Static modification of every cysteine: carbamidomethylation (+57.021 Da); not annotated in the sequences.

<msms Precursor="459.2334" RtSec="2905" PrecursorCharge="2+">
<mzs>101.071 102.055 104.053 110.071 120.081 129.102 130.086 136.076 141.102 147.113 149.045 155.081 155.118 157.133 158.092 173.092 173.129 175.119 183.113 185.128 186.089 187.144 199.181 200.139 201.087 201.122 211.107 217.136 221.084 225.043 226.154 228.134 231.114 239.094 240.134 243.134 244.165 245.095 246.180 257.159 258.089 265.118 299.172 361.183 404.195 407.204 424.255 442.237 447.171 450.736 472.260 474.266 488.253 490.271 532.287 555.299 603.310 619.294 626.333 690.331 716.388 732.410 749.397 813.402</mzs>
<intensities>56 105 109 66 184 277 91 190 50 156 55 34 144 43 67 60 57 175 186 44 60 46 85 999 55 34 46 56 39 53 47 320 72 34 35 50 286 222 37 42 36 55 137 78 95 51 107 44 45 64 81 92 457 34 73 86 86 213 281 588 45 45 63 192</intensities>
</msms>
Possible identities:
1) NLAMPM[+15.9949]PK 0.95
Modifications: oxidation on M6; Formula: C39H68N10O11S2; Share of listed intensity explained: 58%; Bonds covered: 5 of 7; Residues whose order the peaks leave open: N1-L2, P5-M6
Identified fragments:
M immonium: 104.053
y1-H2O+: 129.102
y1-NH3+: 130.086
y1+: 147.113
LA-CO internal: 157.133
LA internal: 185.128
a2+: 200.139
b2-NH3+: 211.107
y2-H2O+: 226.154
b2+: 228.134
y2+: 244.165
PM[+15.9949] internal: 245.095
b3+: 299.172
y4-CH4SO+: 424.255
AMPM[+15.9949] internal: 447.171
y4+: 488.253
y5-CH4SO+: 555.299
y5+: 619.294
y6-CH4SO+: 626.333
y6+: 690.331

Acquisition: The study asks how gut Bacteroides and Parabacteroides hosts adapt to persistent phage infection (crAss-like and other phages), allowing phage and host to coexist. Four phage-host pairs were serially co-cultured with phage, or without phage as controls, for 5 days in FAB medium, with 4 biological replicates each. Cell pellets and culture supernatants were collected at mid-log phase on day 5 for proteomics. Enzymatic digestion was performed using trypsin. Instrument = Orbitrap Exploris 480; fragmentation = HCD.